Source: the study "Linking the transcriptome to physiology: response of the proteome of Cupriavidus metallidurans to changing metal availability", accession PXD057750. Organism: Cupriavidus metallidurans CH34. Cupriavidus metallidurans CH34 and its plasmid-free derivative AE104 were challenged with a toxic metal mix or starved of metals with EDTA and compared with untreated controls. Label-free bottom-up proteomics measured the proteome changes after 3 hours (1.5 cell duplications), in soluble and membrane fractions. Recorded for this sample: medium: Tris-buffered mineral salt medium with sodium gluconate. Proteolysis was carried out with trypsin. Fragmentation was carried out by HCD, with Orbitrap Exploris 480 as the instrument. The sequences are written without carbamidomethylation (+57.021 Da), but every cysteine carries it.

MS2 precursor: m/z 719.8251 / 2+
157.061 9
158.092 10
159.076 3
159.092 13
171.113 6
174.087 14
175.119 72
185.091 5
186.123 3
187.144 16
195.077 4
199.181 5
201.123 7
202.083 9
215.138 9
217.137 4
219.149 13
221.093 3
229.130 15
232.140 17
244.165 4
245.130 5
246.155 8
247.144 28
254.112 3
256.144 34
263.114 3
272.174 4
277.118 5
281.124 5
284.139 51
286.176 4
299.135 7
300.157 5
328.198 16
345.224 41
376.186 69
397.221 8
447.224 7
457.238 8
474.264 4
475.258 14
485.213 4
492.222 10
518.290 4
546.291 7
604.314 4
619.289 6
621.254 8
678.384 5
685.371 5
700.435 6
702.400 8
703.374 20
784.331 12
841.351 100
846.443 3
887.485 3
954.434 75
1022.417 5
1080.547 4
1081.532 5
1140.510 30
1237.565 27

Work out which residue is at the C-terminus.
R (arginine).

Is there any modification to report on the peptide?
None.

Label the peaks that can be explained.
{"y1": 175.119, "y2": 232.140, "y4": 492.222, "y6": 784.331, "y7": 841.351, "y8": 954.434, "y9": 1140.510, "y10": 1237.565, "y10²⁺": 619.289, "b2": 202.083, "b3": 299.135, "b4": 485.213, "y1-NH3": 158.092, "b3-H2O": 281.124, "a2": 174.087, "internal LG": 171.113, "internal SP": 185.091, "internal GY": 221.093, "internal PW-CO": 256.144, "internal PW": 284.139, "internal PWL": 397.221, "immonium W": 159.092}

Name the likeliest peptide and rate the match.
NSPWLGYEMEGR, very strong, 99%

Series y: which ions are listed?
y1, y2, y4, y6, y7, y8, y9 and y10.

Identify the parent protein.
Dihydroorotase (DHOase) (pyrX, Q1LJR4), residues 413 to 424.

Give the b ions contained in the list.
b2, b3 and b4.